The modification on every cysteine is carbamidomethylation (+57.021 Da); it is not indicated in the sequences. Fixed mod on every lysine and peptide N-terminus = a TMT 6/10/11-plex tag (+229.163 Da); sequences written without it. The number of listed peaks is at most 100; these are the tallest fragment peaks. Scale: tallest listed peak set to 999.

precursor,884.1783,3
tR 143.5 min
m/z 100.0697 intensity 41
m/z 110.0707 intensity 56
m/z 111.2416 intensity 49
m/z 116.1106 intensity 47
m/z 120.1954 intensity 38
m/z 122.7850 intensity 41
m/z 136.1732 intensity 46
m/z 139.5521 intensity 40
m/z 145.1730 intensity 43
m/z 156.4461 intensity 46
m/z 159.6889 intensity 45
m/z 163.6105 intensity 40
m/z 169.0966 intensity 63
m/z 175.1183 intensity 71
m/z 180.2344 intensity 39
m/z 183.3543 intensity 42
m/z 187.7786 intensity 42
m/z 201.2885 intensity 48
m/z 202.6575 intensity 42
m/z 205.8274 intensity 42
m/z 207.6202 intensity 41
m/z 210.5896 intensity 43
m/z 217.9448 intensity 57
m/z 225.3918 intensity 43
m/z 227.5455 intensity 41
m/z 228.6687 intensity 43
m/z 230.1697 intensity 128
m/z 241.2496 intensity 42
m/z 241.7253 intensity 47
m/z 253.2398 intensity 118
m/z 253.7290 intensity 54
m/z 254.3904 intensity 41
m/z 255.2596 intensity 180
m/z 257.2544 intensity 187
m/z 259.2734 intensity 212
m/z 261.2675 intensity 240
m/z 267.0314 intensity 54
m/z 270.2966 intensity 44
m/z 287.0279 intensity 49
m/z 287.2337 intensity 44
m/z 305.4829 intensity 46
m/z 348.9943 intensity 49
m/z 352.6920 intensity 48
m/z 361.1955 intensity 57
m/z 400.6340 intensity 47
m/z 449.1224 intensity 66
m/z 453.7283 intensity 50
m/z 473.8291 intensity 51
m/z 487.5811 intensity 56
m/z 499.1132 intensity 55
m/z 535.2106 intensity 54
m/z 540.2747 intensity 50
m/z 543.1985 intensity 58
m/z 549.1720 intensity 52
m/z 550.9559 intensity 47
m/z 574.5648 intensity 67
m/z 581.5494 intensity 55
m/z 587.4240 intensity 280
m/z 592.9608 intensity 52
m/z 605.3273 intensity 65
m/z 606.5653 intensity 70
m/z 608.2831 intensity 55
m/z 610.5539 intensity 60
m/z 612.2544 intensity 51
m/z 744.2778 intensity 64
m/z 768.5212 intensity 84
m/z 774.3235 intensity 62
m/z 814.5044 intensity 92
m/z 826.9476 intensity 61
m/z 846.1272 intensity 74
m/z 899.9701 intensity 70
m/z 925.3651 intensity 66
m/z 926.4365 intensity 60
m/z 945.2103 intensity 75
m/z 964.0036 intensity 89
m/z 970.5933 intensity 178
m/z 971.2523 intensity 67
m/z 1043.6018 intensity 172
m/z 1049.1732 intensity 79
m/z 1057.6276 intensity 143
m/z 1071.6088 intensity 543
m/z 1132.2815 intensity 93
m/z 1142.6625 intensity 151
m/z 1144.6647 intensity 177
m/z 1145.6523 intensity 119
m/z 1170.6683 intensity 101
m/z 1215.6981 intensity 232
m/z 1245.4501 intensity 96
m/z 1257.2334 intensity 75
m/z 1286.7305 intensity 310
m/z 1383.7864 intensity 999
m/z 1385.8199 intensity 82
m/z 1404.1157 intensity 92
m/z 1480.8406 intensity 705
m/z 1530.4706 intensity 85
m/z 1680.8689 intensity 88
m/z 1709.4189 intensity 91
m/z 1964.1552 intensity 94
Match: KPEEEVPPAASSGVSLNLVLR
Confidence: 99%
Next best: none
Intensity explained: 42%
Bond coverage: 11 of 20
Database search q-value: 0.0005
Protein: non-specific serine/threonine protein kinase (MGAL_10B056682, A0A8B6DZ78)
Species: Mytilus galloprovincialis
Assigned peaks: 175.1183 = y1 | 230.1697 = cleaved tag | 587.4240 = b1 | 814.5044 = y7 | 970.5933 = y9 | 1043.6018 = a5 | 1057.6276 = y10 | 1071.6088 = b5 | 1144.6647 = y11 | 1170.6683 = b6 | 1215.6981 = y12 | 1286.7305 = y13 | 1383.7864 = y14 | 1480.8406 = y15

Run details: Species: Mytilus galloprovincialis. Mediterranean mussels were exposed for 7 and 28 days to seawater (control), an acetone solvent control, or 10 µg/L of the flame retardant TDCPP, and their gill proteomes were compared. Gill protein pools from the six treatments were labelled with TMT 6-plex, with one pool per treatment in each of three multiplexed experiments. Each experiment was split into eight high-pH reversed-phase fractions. Experimental condition: run type: fraction series; material: gills; mixed conditions: control, solvent control (acetone) and TDCPP 10 µg/L at 7 and 28 days; extract: high pH reversed-phase peptide fraction; fraction: fraction 5. The digesting enzyme was trypsin. The spectra were recorded on LTQ Orbitrap Elite.